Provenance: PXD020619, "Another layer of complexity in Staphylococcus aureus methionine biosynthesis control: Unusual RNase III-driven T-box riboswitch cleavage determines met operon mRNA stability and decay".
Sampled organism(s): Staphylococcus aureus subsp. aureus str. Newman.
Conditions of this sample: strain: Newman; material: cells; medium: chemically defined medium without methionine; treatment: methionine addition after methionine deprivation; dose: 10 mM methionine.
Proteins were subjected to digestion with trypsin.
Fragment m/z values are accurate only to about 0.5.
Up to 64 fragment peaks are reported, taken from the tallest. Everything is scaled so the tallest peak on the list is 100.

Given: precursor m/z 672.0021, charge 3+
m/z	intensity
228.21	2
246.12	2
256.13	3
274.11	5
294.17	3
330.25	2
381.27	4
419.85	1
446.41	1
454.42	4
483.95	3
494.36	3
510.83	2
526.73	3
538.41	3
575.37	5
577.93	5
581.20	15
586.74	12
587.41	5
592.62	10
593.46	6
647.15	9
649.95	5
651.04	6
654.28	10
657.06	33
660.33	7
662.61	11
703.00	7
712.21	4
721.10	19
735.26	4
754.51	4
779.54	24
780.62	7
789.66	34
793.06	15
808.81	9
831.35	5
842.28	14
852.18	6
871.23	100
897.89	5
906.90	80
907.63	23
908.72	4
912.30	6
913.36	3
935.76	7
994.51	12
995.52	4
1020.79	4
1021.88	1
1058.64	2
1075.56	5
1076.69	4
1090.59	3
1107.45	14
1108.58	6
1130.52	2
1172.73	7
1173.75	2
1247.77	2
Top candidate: (cam)-SEYHEQYLKDAVLSFK (good)
Modified residues: carbamidomethylation on the N-terminus | Elemental formula: C92H136N22O29 | Precursor error: +0.1 ppm | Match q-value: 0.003 | Protein match: 5-methyltetrahydropteroyltriglutamate--homocysteine methyltransferase (metE, A6QE38) | Residues: 600-615 | Protein's organism: Staphylococcus aureus | Neutral mass: 2012.984 Da
Interpreted peaks: a2 at 246.12, b2-H2O at 256.13, b2 at 274.11, y2 at 294.17, y3 at 381.27, y8²⁺ at 454.42, y4 at 494.36, y9²⁺ at 510.83, y14³⁺ at 581.20, y10²⁺ at 592.62, y12²⁺ at 721.10, y7 at 779.54, y7 isotope at 780.62, y13²⁺ at 789.66, b13-H2O²⁺ or b13-NH3²⁺ at 808.81, b6 at 831.35, y14²⁺ at 871.23, y8 at 907.63, y8 isotope at 908.72, y15²⁺ at 935.76, b7 at 994.51, b7 isotope at 995.52, y9 at 1020.79, y9 isotope at 1021.88, b8 at 1107.45, b8 isotope at 1108.58